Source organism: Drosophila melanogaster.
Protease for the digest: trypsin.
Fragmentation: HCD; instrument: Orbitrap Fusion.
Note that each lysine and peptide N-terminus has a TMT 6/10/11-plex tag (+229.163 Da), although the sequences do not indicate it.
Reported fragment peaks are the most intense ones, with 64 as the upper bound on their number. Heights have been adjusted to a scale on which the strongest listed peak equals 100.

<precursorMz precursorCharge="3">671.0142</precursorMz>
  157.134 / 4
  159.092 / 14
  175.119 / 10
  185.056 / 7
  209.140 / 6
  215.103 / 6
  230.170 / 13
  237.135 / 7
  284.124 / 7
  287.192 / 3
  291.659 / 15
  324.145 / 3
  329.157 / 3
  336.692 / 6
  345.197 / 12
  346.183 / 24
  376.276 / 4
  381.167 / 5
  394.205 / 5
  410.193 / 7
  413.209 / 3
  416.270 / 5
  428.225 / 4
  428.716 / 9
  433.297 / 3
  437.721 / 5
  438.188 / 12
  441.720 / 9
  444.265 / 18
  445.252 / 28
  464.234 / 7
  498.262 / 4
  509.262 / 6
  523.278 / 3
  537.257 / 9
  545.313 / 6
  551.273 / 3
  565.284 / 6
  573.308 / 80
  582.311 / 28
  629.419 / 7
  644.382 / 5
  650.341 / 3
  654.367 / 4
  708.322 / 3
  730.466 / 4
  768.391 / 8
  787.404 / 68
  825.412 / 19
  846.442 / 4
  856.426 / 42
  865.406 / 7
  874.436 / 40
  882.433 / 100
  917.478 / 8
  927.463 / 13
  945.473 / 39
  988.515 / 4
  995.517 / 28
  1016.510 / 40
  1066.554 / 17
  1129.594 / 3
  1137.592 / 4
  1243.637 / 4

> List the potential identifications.
1) DVEVDSAAIGGWHVGNR, 99%

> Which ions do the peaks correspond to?
159.092 -> imm. W; 175.119 -> y1; 209.140 -> internal-HV-CO; 215.103 -> internal-VD; 230.170 -> whole tag; 237.135 -> internal-HV; 291.659 -> y5^2; 324.145 -> internal-WH; 329.157 -> y3-NH3; 345.197 -> b1; 346.183 -> y3; 381.167 -> internal-GWH; 413.209 -> y7^2; 416.270 -> a2; 428.225 -> y4-NH3; 438.188 -> internal-GGWH; 441.720 -> y8^2; 444.265 -> b2; 445.252 -> y4; 498.262 -> y9^2; 545.313 -> a3; 565.284 -> y5-NH3; 573.308 -> b3; 582.311 -> y5; 654.367 -> b4-H2O; 768.391 -> y6; 787.404 -> b5; 825.412 -> y7; 846.442 -> a6; 856.426 -> b6-H2O; 865.406 -> y8-NH3; 874.436 -> b6; 882.433 -> y8; 917.478 -> a7; 927.463 -> b7-H2O; 945.473 -> b7; 988.515 -> a8; 995.517 -> y9; 1016.510 -> b8; 1066.554 -> y10; 1129.594 -> b9; 1137.592 -> y11; 1243.637 -> b11

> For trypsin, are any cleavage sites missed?
Missed cleavages: none.

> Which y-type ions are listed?
y1, y3, y4, y5, y6, y7, y8, y9, y10 and y11.

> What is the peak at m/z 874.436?
At m/z 874.436: b6, corresponding to the first 6 residues (DVEVDS), charge 1+.

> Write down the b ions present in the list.
b1, b2, b3, b5, b6, b7, b8, b9 and b11.